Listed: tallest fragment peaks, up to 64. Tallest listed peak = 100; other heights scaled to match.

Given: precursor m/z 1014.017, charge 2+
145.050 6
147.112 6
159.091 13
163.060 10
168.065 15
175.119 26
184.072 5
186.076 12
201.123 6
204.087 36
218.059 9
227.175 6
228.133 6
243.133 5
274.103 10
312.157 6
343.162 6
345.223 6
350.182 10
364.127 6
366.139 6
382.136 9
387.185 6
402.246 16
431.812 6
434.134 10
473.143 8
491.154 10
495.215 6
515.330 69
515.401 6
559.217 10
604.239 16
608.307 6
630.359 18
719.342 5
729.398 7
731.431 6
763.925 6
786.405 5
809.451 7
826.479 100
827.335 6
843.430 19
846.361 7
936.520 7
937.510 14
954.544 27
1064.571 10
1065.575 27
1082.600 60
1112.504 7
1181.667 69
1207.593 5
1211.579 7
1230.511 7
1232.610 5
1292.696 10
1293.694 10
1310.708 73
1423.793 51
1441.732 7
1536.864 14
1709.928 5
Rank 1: GC(+57.02)TGDLLEVQQPVDLGGLR
How sure: 99%
Modified residues: carbamidomethylation on C2
Intensity explained: 73%
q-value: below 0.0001
Observed mass: 2026.019 Da
Residues the ladder does not order: G1-C2, T3-D5, P12-V13, G17-L18
Fragment assignments:
826.479  y8
1310.708  y12
515.330  y5
1181.667  y11
1082.600  y10
1423.793  y13
954.544  y9
1065.575  y10-NH3
175.119  y1
630.359  y6
402.246  y4
604.239  b6
937.510  y9-NH3
1536.864  y14
1293.694  y12-NH3
434.134  int C(+57.02)TGD
1064.571  y10-H2O
274.103  int TGD
1292.696  y12-H2O
491.154  b5
218.059  b2
473.143  b5-H2O
936.520  y9-H2O
846.361  b8
809.451  y8-NH3
387.185  int TGDL
228.133  int VQ
312.157  int PVD
345.223  y3
227.175  int LL
343.162  int DLGG
243.133  int LE

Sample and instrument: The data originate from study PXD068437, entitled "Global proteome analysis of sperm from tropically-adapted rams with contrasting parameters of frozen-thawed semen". Origin (species): Ovis aries. enzyme=trypsin. Acquisition was done on Q Exactive Plus.